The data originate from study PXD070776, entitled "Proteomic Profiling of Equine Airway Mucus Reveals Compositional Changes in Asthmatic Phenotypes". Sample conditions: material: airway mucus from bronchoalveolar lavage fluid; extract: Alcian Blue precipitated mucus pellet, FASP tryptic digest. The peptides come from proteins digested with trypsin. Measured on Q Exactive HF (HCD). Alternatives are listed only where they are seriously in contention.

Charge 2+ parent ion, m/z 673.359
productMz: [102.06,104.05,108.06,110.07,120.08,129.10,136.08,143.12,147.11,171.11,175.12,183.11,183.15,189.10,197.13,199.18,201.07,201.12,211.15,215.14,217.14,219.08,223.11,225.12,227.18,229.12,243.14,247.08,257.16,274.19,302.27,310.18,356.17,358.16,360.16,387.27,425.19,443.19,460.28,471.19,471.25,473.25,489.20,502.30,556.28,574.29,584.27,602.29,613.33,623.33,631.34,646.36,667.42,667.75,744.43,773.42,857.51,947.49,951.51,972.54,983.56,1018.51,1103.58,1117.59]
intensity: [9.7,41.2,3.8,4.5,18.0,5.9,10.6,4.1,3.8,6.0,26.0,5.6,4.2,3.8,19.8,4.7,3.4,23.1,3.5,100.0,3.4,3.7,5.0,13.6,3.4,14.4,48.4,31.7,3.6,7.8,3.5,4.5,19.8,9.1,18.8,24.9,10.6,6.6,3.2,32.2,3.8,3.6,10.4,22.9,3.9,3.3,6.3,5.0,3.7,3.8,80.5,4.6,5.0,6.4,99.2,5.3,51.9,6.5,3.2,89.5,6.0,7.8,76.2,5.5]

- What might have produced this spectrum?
  ELMDLIEDLVR
Conf.: confident

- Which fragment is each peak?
  a2+ at 215.14; y6+ at 744.43; y8+ at 972.54; y5+ at 631.34; y9+ at 1103.58; y7+ at 857.51; b2+ at 243.14; immonium M at 104.05; b4-H2O+ at 471.19; int MD at 247.08; y1+ at 175.12; y3+ at 387.27; int DL-CO at 201.12; y4+ at 502.30; b3-H2O+ at 356.17; int LMD at 360.16; int DL at 229.12; b2-H2O+ at 225.12; b4+ at 489.20; a1+ at 102.06; int IED at 358.16; y2+ at 274.19; b5-H2O+ at 584.27; b5+ at 602.29; int LI-CO at 199.18; int DLIE at 471.25; y5-H2O+ at 613.33; int MD-CO at 219.08; int LMDL at 473.25; y2-NH3+ at 257.16; int LI at 227.18; a5+ at 574.29

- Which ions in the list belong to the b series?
  b2, b4 and b5.

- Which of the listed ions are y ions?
  y1, y2, y3, y4, y5, y6, y7, y8 and y9.

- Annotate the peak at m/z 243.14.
  m/z 243.14 is due to b2+, that is, the first 2 residues (EL), charge 1+.